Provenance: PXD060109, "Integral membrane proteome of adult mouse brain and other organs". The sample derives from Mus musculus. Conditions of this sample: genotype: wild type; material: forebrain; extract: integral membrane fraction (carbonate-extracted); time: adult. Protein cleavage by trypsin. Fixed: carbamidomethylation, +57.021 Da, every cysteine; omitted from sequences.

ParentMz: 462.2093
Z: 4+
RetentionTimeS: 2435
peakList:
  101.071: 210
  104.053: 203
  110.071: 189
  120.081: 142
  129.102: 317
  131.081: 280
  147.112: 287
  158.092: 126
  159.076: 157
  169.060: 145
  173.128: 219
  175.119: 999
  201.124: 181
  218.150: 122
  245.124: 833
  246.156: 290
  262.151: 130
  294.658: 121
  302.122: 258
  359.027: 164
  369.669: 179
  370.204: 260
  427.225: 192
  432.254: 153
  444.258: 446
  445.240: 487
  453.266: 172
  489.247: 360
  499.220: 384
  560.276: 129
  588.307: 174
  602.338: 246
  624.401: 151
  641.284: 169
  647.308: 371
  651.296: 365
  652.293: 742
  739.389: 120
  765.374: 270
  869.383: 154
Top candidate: M[Oxidation]RHEAPMQMASAQDAR 98%
Mods: oxidation on M1
Formula: C72H120N26O25S3
Theoretical neutral mass: 1844.8080 Da
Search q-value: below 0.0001
Protein match: Ras-related protein Rab-3C (Rab3c, P62823)
Location: 1-16
Organism: Mus musculus
Order taken from the database: M1-A5, M9-A10, Q13-D14
Ion assignments:
imm Q 101.071
imm M 104.053
imm H 110.071
internal AS-CO 131.081
y1-NH3 158.092
internal AS 159.076
y1 175.119
y4^2+ 245.124
y2 246.156
b6^2+ 369.669
y4 489.247
b8^2+ 499.220
y5 560.276
b5 641.284
y6 647.308
b7 869.383